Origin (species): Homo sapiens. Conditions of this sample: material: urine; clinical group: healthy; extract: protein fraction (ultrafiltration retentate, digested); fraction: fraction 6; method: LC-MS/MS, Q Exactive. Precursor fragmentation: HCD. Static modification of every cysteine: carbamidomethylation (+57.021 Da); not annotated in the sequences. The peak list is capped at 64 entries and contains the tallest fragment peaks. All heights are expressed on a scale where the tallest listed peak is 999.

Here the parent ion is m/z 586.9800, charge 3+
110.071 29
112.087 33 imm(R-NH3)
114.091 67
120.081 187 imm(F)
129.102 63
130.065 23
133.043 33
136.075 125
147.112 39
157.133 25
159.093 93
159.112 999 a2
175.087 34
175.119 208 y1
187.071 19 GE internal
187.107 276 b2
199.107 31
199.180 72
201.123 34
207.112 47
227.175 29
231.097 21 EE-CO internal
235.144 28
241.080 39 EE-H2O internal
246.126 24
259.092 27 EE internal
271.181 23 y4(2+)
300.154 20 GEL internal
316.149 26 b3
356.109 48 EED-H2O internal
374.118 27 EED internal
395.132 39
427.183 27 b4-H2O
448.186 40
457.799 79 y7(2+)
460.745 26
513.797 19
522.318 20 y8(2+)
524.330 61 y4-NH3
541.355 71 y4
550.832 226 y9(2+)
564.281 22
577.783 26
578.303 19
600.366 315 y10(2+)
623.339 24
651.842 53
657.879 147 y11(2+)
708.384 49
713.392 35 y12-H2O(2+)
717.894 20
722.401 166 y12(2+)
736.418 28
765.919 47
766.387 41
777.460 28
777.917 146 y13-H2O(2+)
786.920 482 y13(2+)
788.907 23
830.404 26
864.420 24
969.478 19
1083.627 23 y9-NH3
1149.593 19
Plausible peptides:
#1 SVEEDVGELFIPIRR (fairly confident, 90%)
Formula: C78H127N21O25
Theoretical neutral mass: 1757.9312 Da
Explained intensity: 73%
Cleavages seen: 9 of 14
Protein: FRAS1-related extracellular matrix protein 2 (FREM2, Q5SZK8)
Measured neutral mass: 1757.918 Da
Residues whose order the peaks leave open: S1-V2, L9-I11, P12-R14